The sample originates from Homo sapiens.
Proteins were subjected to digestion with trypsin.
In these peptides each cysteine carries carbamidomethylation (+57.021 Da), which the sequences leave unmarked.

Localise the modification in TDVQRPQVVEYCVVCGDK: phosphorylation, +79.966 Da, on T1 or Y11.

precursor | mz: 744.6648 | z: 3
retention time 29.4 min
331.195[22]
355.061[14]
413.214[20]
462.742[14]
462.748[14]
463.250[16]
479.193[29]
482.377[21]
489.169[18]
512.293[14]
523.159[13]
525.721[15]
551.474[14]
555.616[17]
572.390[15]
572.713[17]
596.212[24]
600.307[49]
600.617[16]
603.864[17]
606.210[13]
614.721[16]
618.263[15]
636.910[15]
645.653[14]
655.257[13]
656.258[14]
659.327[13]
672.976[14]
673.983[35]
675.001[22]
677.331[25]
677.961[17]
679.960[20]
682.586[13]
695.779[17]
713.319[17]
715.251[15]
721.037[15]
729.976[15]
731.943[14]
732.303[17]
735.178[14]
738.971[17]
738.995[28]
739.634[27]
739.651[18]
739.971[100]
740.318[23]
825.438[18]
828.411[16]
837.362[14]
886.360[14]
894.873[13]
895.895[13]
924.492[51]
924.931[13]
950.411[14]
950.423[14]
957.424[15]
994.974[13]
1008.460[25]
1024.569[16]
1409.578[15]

Y11 fits b5 at 600.307, b8 at 924.492 and y16^2 at 1008.460; the alternative, T1, fails to. The site turns out to be Y11: TDVQRPQVVEY[+79.9663]CVVCGDK.

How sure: 99%
Interpreted peaks: 924.492 b8, 600.307 b5, 479.193 y4, 738.995 precursor-NH3^3, 677.331 y6, 1008.460 y16^2, 596.212 y9-H2O^2, 413.214 b7^2, 695.779 y11-NH3^2, 463.250 b8^2 13C, 957.424 b15^2, 837.362 y7, 950.411 y15-NH3^2, 462.748 b8^2, 659.327 y6-H2O